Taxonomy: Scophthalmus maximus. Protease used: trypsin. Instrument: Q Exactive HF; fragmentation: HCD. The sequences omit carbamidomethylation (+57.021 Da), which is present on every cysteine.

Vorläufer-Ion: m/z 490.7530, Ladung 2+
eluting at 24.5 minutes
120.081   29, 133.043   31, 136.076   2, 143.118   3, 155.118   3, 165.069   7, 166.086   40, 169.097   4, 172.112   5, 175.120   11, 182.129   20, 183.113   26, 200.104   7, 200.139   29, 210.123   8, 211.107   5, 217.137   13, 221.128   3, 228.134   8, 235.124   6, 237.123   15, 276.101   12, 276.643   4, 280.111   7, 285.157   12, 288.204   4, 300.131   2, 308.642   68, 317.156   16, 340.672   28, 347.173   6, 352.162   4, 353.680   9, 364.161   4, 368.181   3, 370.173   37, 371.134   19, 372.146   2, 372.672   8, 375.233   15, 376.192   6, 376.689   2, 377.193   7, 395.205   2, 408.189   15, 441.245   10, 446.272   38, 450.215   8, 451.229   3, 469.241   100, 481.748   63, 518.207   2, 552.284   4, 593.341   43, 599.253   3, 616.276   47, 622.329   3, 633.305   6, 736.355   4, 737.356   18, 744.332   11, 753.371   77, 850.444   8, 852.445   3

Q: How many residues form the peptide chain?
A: 8 residues in total.

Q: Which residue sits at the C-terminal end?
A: R, arginine.

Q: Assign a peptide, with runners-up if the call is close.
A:
* QVCFASIR - 99%

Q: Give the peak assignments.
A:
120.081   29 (Imm-F), 133.043   31 (Imm-C(cam)), 136.076   2 (n/a), 143.118   3 (n/a), 155.118   3 (n/a), 165.069   7 (n/a), 166.086   40 (n/a), 169.097   4 (n/a), 172.112   5 (n/a), 175.120   11 (y1+), 182.129   20 (n/a), 183.113   26 (n/a), 200.104   7 (n/a), 200.139   29 (a2+), 210.123   8 (b2-H2O+), 211.107   5 (b2-NH3+), 217.137   13 (n/a), 221.128   3 (n/a), 228.134   8 (b2+), 235.124   6 (n/a), 237.123   15 (n/a), 276.101   12 (n/a), 276.643   4 (n/a), 280.111   7 (n/a), 285.157   12 (n/a), 288.204   4 (y2+), 300.131   2 (n/a), 308.642   68 (n/a), 317.156   16 (n/a), 340.672   28 (n/a), 347.173   6 (n/a), 352.162   4 (n/a), 353.680   9 (n/a), 364.161   4 (n/a), 368.181   3 (y6-H2O++), 370.173   37 (n/a), 371.134   19 (b3-NH3+), 372.146   2 (n/a), 372.672   8 (n/a), 375.233   15 (y3+), 376.192   6 (n/a), 376.689   2 (n/a), 377.193   7 (y6++), 395.205   2 (n/a), 408.189   15 (n/a), 441.245   10 (n/a), 446.272   38 (y4+), 450.215   8 (n/a), 451.229   3 (n/a), 469.241   100 (n/a), 481.748   63 (precursor-H2O++), 518.207   2 (b4-NH3+), 552.284   4 (n/a), 593.341   43 (y5+), 599.253   3 (n/a), 616.276   47 (n/a), 622.329   3 (n/a), 633.305   6 (n/a), 736.355   4 (y6-NH3+), 737.356   18 (n/a), 744.332   11 (n/a), 753.371   77 (y6+), 850.444   8 (n/a), 852.445   3 (y7+)